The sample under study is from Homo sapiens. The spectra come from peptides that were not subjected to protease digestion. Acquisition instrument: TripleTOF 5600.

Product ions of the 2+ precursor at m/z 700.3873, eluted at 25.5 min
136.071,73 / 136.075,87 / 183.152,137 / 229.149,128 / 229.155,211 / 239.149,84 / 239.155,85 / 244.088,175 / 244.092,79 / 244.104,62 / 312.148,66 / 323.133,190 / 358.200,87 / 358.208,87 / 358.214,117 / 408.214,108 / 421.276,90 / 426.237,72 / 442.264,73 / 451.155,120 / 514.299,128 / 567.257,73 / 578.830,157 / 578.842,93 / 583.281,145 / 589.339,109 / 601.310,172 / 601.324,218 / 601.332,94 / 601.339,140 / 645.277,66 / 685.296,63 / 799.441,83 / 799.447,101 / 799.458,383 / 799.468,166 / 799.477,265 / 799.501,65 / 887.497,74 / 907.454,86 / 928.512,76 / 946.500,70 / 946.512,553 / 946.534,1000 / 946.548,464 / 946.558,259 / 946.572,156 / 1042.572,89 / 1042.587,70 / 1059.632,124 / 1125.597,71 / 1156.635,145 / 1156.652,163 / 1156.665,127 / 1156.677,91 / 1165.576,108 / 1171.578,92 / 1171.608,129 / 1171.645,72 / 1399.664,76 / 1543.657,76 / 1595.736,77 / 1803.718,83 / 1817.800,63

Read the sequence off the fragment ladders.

The neutral mass is 1398.760 Da for the 2+ precursor at m/z 700.3873.

The y-ion series, read from the C-terminus, with a start of 19.018 (water plus a proton):
y2 229.155: +210.137 = a gap, perhaps L/I + P
y3 358.200: +129.045 = E
y4 514.299: +156.099 = R
y5 601.332: +87.033 = S
y7 799.468: +198.136 = a mass that would fit V + V
y8 946.534: +147.066 = F
y9 1059.632: +113.098 = L/I
y10 1156.677: +97.045 = P
Beyond the last y ion, up to the whole peptide (MH+): 243.09 = a gap, perhaps D + Q, or E + N, or G + W

b series (read from the N-terminus; start 1.007, a proton):
b2 244.092: +243.085 = a gap, perhaps D + Q, or E + N, or G + W
b 601.310: +357.218 = an unassigned stretch
b 799.441: +198.131 = a mass that would fit V + V
b 1042.572: +243.131 = a gap, perhaps D + K, or R + S
b 1171.608: +129.036 = E
Taking water and the last b ion from MH+ leaves 210.15 = a gap, perhaps L/I + P

That gives (243.085 Da)PLF(198.131 Da)SRE(210.137 Da); these steps do not settle the rest. Leu and Ile weigh the same, so both are written L.

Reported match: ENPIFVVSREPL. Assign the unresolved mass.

EN weighs 243.086, for the gap of 243.085.
VV weighs 198.137, for the gap of 198.131.
PL weighs 210.137, for the gap of 210.137.
Total: 1398.751 Da calculated, 1398.760 Da from the precursor.

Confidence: 99%
Assignments: 229.155 is y2; 244.092 is b2; 323.133 is b3-H2O; 358.200 is y3; 358.214 is internal-PIF; 514.299 is y4; 578.842 is y10++; 583.281 is b5-H2O; 601.310 is b5; 601.332 is y5; 799.441 is b7; 799.468 is y7; 928.512 is y8-H2O; 946.534 is y8; 1042.572 is b9; 1042.587 is y9-NH3; 1059.632 is y9; 1156.677 is y10; 1171.608 is b10